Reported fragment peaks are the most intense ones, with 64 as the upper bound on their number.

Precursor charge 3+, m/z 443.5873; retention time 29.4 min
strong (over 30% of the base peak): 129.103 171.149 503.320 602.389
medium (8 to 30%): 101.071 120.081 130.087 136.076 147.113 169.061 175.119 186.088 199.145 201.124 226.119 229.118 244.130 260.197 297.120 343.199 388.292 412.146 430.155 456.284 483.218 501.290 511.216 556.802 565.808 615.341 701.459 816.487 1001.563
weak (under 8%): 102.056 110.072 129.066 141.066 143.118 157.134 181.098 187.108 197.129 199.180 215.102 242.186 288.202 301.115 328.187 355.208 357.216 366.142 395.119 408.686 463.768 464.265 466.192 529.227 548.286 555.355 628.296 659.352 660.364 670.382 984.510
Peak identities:
- a2, 171.149
- y5, 602.389
- y1-H2O, 129.103
- y4, 503.320
- y7, 816.487
- b2, 199.145
- y10-H2O(2+), 556.802
- y1, 147.113
- int(VE-CO), 201.124
- y3, 388.292
- y6, 701.459
- y1-NH3, 130.087
- int(GQ), 186.088
- y9, 1001.563
- y10(2+), 565.808
- int(VE), 229.118
- y2, 260.197
- y9(2+), 501.290
- imm Q, 101.071
- int(DK), 244.130
- int(VDKI), 456.284
- y11(2+), 615.341
- int(EGQD), 430.155
- int(VDK), 343.199
- b6, 628.296
- y8-NH3(2+), 464.265
- imm E, 102.056
- int(DKI), 357.216
- int(GQD), 301.115
- int(DV-CO), 187.108
- y2-H2O, 242.186
- y8-H2O(2+), 463.768
- int(DV), 215.102
- b3, 328.187
Ranked matches:
#1 VVEGQDVVDKIK, 0.99
Mods: none; Chemical formula: C58H101N15O20; Calculated monoisotopic mass: 1327.7347 Da; Share of listed intensity explained: 72%; Backbone bonds with an ion: 10 of 11; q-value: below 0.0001; Residues whose order the peaks leave open: G4-Q5

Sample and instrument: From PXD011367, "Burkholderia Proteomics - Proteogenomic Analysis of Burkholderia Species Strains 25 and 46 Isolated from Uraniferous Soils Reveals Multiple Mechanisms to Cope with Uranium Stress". Sample organism: Burkholderia sp. H5.7(2011). The sample: strain: SRS-46; genome: SAMN08567954; material: cells; treatment: untreated (no uranium); dose: 0 µM uranium; time: 1 day; medium: 4 M medium with 0.04% yeast extract. Digestion protease: trypsin. These spectra were measured on Q Exactive.